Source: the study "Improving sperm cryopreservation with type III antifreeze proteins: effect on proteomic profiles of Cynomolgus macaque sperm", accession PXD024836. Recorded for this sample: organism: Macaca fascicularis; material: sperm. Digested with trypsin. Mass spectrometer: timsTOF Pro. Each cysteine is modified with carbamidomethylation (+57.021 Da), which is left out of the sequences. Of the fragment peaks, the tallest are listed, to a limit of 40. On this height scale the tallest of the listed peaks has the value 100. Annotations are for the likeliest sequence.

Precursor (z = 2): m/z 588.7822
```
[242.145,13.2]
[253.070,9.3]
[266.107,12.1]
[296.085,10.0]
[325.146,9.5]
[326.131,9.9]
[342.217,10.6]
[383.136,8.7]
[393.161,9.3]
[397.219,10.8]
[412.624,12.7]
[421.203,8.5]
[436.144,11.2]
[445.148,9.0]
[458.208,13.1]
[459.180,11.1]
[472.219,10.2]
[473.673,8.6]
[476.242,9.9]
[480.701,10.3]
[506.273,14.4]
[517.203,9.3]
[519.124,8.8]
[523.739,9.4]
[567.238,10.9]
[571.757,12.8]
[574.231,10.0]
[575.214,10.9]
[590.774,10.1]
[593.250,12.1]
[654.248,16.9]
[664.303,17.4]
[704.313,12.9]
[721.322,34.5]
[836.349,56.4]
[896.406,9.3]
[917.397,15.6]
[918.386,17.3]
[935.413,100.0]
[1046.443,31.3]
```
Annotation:
- y4, 476.242
- y6 +GM, 664.303
- y7 +G, 721.322
- y8 +D, 836.349
- y9 +V, 935.413
- b2 +LQ, 242.145
- y9-H2O, 917.397
- y9-NH3, 918.386
- y10-NH3, 1046.443
Suggested sequence: LQVDGGMTNNK
Conf.: near certain, 99%
Close rivals: none found
PTMs: none | Chemical formula: C47H81N15O18S | Matched intensity: 47% | Bonds covered: 5 of 10 | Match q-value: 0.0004 | Measured neutral mass: 1175.550 Da | Order taken from the database: L1-Q2, G6-M7, T8-K11